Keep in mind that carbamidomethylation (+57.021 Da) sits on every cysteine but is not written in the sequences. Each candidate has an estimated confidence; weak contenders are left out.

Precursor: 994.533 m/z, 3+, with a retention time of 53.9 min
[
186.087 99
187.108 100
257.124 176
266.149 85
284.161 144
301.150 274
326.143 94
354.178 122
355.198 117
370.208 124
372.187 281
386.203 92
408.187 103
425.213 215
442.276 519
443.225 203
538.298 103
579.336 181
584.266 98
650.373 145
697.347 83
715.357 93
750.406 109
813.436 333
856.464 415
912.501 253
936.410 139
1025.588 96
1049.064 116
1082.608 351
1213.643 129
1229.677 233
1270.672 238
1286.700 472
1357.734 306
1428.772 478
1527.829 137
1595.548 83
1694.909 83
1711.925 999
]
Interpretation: SVNAALSELTNGLPSVAAGFGLVYAHPVAR [99%]
Modified residues: none | Chemical formula: C134H213N37O40 | Theoretical neutral mass: 2980.5771 Da | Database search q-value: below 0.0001
Interpreted peaks:
- 186.087: internal NA
- 187.108: b2
- 257.124: internal NAA
- 266.149: internal PSV-H2O
- 284.161: internal PSV
- 301.150: b3
- 354.178: b4-H2O
- 355.198: internal GLPS
- 370.208: internal NAAL
- 372.187: b4
- 386.203: internal LTNG
- 425.213: b5-H2O
- 442.276: y4
- 443.225: b5
- 538.298: b6-H2O
- 579.336: y5
- 650.373: y6
- 813.436: y7
- 856.464: y17²⁺
- 912.501: y8
- 1025.588: y9
- 1049.064: y21²⁺
- 1082.608: y10
- 1213.643: y24²⁺
- 1229.677: y11
- 1270.672: b13
- 1286.700: y12
- 1357.734: y13
- 1428.772: y14
- 1527.829: y15
- 1694.909: y17-NH3
- 1711.925: y17

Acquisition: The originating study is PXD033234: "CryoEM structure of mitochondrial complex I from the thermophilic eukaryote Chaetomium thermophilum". Sample from Thermochaetoides thermophila. The sample: material: purified mitochondrial complex I. Proteins were proteolysed with trypsin. Recorded with HCD fragmentation (instrument: Orbitrap Fusion Lumos).